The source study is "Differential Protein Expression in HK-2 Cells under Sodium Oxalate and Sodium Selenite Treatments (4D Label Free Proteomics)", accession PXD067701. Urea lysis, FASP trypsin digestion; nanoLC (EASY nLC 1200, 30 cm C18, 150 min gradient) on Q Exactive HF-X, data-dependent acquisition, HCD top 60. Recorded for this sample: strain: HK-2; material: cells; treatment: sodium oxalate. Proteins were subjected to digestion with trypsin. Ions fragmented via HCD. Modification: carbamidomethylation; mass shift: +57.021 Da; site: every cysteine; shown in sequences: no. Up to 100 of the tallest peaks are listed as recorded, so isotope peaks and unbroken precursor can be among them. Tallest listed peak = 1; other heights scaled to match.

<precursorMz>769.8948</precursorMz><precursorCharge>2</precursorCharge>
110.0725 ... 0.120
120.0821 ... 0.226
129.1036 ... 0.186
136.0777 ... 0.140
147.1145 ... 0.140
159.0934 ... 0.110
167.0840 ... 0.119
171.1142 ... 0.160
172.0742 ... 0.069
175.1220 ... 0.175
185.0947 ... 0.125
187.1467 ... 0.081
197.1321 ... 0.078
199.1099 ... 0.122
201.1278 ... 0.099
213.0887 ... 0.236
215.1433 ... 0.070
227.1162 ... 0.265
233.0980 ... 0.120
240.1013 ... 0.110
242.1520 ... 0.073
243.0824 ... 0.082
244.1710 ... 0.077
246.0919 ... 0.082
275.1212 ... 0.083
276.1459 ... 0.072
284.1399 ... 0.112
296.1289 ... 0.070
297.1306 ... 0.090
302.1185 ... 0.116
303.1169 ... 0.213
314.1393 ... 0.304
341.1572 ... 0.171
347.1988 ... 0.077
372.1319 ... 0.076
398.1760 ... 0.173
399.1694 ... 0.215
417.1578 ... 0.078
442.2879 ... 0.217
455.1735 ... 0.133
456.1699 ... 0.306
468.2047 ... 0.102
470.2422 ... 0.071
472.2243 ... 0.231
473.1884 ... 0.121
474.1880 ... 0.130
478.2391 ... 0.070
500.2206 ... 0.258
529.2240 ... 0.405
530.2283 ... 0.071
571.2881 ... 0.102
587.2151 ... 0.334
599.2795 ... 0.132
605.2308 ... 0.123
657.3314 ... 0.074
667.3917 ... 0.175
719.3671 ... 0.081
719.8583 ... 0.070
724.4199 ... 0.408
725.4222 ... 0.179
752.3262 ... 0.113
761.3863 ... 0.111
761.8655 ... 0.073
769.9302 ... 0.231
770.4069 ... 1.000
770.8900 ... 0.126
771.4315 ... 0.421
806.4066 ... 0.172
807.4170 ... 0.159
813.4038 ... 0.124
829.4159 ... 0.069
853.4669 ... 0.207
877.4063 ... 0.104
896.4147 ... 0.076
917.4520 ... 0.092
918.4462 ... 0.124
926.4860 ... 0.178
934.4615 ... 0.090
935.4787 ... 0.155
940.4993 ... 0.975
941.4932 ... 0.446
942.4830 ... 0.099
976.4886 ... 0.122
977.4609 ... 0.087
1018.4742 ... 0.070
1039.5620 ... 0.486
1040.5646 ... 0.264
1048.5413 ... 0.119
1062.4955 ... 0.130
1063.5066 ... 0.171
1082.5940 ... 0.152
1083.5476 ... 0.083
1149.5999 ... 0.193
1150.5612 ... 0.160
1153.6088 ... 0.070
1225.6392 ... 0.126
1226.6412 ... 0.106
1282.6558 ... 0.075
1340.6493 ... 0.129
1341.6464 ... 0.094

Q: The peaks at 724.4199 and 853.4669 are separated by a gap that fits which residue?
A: The gap amounts to 129.0470; the matching residue is glutamate (E) at residue mass 129.0426.

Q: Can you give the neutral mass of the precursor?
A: Neutral mass = 2 × (m/z − 1.00728) = 1537.775 Da.

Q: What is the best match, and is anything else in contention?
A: TPDWVSEGPQPGLR - confident, 99%

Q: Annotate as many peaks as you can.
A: y9 (940.4993) | y10 (1039.5620) | y7 (724.4199) | b3 (314.1393) | y10 isotope (1040.5646) | b4 (500.2206) | a4 (472.2243) | y4 (442.2879) | PDW internal (399.1694) | y8 (853.4669) | y7 isotope (725.4222) | y6 (667.3917) | y1 (175.1220) | a2 (171.1142) | b5 (599.2795) | y12 (1340.6493) | y11 (1225.6392) | b2 (199.1099) | prec-NH3++ (761.3863) | immonium W (159.0934) | y11 isotope (1226.6412) | y12 isotope (1341.6464) | y13++ (719.3671) | b3-H2O (296.1289)